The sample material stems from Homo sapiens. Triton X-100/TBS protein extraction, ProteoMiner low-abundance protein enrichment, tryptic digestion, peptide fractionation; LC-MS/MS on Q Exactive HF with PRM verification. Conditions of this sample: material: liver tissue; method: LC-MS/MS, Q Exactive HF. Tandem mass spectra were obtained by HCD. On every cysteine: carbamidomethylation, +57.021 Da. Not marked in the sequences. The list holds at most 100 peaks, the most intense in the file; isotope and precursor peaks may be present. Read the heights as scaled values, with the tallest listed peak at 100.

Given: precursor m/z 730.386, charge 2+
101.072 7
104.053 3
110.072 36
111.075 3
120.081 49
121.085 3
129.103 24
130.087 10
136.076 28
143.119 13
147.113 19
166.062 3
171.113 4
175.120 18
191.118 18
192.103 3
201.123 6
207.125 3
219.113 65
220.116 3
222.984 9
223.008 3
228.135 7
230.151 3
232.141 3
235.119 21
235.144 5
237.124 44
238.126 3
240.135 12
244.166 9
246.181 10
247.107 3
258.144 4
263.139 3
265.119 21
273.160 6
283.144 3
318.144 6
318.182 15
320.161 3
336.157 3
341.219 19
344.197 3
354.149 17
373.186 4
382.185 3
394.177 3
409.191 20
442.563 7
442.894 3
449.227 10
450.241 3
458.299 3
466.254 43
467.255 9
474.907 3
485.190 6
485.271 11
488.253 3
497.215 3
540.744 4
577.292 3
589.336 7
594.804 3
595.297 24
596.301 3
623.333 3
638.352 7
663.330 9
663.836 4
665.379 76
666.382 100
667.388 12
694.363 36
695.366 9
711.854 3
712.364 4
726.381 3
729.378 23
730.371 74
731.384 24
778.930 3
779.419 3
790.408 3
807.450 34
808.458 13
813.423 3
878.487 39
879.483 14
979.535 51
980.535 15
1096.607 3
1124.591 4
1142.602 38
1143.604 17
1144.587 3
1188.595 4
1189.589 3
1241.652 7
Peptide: FAVYTALVEPHGR (99%)
Cleavages seen: 10 of 12 | Source protein: Serine hydroxymethyltransferase, cytosolic (SHMT1, P34896) | Position in protein: 125-137 | Organism: Homo sapiens
What each peak is: 175.12: y1 | 232.14: y2 | 466.25: y4 | 595.30: y5 | 694.36: y6 | 807.45: y7 | 878.49: y8 | 979.54: y9 | 1142.60: y10 | 219.11: b2 | 318.18: b3 | 449.23: y4-NH3 | 1124.59: y10-H2O | 191.12: a2 | 143.12: int. AV-CO | 171.11: int. AV | 207.13: int. PH-CO | 235.12: int. PH | 235.14: int. VY-CO | 237.12: int. YT-CO | 247.11: int. YT-H2O | 263.14: int. VY | 265.12: int. YT | 318.14: int. YTA-H2O | 336.16: int. YTA | 110.07: imm. H | 120.08: imm. F | 136.08: imm. Y | 111.08: imm. H M+1 | 121.09: imm. F M+1 | 220.12: b2 M+1 | 238.13: int. YT-CO M+1 | 467.26: y4 M+1 | 596.30: y5 M+1 | 695.37: y6 M+1 | 808.46: y7 M+1 | 879.48: y8 M+1 | 980.54: y9 M+1 | 1143.60: y10 M+1